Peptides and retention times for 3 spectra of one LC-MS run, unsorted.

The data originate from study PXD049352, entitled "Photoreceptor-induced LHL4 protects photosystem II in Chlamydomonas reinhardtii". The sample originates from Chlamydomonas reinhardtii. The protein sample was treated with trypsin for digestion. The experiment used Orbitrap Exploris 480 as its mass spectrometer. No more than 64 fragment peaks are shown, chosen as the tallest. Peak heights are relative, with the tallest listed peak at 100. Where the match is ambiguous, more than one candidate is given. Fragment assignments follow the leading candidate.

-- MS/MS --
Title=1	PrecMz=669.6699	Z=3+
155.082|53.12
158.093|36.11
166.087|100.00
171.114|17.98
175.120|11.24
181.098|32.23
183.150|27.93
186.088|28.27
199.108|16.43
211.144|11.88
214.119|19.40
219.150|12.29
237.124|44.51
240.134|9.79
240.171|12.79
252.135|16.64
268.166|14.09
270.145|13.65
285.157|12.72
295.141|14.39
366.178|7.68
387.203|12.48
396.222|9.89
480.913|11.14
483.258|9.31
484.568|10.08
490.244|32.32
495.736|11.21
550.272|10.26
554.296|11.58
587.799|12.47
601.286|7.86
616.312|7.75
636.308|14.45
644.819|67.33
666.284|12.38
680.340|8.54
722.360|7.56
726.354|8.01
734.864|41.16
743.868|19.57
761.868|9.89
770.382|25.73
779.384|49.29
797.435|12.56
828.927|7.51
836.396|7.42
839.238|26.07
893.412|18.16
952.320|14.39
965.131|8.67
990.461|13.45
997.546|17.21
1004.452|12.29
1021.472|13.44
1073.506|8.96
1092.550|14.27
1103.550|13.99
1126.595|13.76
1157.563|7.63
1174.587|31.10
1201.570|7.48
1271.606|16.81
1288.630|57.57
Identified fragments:
155.082	b2
158.093	int AN-CO
166.087	y1
171.114	int AV
181.098	int PT-H2O
183.150	int PI-CO
186.088	int AN
199.108	int PT
211.144	int PI
214.119	int VN
237.124	y2
240.171	a3
252.135	int PTA-H2O
268.166	b3
270.145	int PTA
285.157	int AVN
366.178	int DHL
396.222	b4
483.258	int PTAVN
495.736	b9 2+
554.296	int PTAVNA
587.799	b11 2+
636.308	b12-NH3 2+
644.819	b12 2+
734.864	b14-H2O 2+
743.868	b14 2+
770.382	b15-H2O 2+
779.384	b15 2+
828.927	b16 2+
990.461	b9
1103.550	b10
1157.563	b11-NH3
1174.587	b11
1271.606	b12-NH3
1288.630	b12
Peptide matches: {"GPIQNLDDHLANPTAVNAF": "99%"}
Eluted at 86.0 min

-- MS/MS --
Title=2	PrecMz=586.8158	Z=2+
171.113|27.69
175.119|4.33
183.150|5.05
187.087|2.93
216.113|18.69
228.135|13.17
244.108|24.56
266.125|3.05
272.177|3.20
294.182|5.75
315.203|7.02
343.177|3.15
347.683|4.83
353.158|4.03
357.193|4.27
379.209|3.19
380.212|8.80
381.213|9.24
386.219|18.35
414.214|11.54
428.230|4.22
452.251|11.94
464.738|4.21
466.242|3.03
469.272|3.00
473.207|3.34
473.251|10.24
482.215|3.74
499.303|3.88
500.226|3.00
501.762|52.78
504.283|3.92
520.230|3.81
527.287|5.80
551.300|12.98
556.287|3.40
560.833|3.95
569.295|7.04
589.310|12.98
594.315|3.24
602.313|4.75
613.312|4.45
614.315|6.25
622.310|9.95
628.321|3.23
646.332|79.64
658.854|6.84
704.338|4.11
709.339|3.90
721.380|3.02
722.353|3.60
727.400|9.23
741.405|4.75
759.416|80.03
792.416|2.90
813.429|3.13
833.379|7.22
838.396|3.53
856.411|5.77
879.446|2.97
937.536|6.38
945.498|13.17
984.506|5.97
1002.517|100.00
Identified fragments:
171.113	b2
216.113	int GW-CO
228.135	b3
244.108	int GW
266.125	int GHA
294.182	y2
343.177	int VGW
353.158	int GHAS
357.193	int GWL
379.209	int LGHA
380.212	y7 2+
381.213	y3
386.219	a4
414.214	b4
452.251	y4
464.738	y8-NH3 2+
473.251	y8 2+
501.762	y9 2+
551.300	y10 2+
589.310	y5
628.321	y6-H2O
646.332	y6
721.380	b7
741.405	y7-H2O
759.416	y7
792.416	b8
879.446	b9
945.498	y8
984.506	y9-H2O
1002.517	y9
Peptide matches: {"AVGWLGHASFK": "99%"}
Eluted at 72.4 min

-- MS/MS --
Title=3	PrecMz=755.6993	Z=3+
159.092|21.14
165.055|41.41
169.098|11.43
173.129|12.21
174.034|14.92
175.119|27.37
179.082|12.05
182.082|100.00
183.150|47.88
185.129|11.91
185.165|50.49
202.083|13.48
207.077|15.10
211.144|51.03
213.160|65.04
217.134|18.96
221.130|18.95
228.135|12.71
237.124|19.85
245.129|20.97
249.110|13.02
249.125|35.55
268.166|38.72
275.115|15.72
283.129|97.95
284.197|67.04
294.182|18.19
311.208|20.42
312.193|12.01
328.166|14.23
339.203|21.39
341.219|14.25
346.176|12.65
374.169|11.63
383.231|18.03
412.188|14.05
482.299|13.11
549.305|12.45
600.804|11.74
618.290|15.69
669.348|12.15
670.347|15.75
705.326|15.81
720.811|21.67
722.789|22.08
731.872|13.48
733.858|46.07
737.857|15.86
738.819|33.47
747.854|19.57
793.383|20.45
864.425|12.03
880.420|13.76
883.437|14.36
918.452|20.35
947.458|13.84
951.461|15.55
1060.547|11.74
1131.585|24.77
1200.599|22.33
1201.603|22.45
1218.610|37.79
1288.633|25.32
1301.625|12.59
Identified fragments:
182.082	y1
268.166	b3
283.129	y2
311.208	a4
328.166	int PFT-H2O
339.203	b4
346.176	int PFT
374.169	int TSNA
412.188	y3-H2O
549.305	b6-NH3
600.804	b12-H2O 2+
618.290	int PFTSNA
731.872	b14 2+
793.383	b8-NH3
918.452	b18 2+
947.458	b9
1060.547	b10
1131.585	b11
1200.599	b12-H2O
1201.603	b12-H2O isotope
1218.610	b12
Peptide matches: {"GPLANLDEHLASPFTSNAFTY": "99%"}
Eluted at 98.1 min